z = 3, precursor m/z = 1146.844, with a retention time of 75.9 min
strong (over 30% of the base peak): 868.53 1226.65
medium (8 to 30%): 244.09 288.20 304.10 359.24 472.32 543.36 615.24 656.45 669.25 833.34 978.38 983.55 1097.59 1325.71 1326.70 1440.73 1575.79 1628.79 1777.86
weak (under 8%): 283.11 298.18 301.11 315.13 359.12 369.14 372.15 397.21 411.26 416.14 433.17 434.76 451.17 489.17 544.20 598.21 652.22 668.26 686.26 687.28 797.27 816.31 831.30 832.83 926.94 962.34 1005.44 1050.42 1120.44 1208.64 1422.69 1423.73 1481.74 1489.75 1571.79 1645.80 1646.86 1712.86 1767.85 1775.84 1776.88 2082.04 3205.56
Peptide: NEDGQAAFGGGGNGMDNAFGMDVENDPDLALALR - high, 99%
Chemical formula: C142H216N42O54S2 | Explained intensity: 70% | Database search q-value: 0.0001 | Stretches of unproven order: N1-E2, A7-F8, G9-A18, P27-D28, L33-R34
Fragment assignments: b(2) at 244.09, y(2) at 288.20, internal DGQ at 301.11, internal GMD at 304.10, b(3) at 359.12, y(3) at 359.24, internal DGQA at 372.15, internal PDLA at 397.21, b(4) at 416.14, y(8)²⁺ at 434.76, internal FGMD at 451.17, y(4) at 472.32, y(5) at 543.36, b(5) at 544.20, b(6)-NH3 at 598.21, b(6) at 615.24, y(6) at 656.45, b(7)-H2O at 668.26, b(7)-NH3 at 669.25, b(8)-NH3 at 816.31, b(8) at 833.34, y(8) at 868.53, y(9) at 983.55, y(10) at 1097.59, y(11)-H2O at 1208.64, y(11) at 1226.65, y(12) at 1325.71, y(13) at 1440.73, y(14) at 1571.79, y(15) at 1628.79, y(16) at 1775.84

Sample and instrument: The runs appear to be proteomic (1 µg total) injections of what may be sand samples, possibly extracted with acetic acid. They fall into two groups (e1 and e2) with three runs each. Protease: trypsin. Fragmentation by HCD.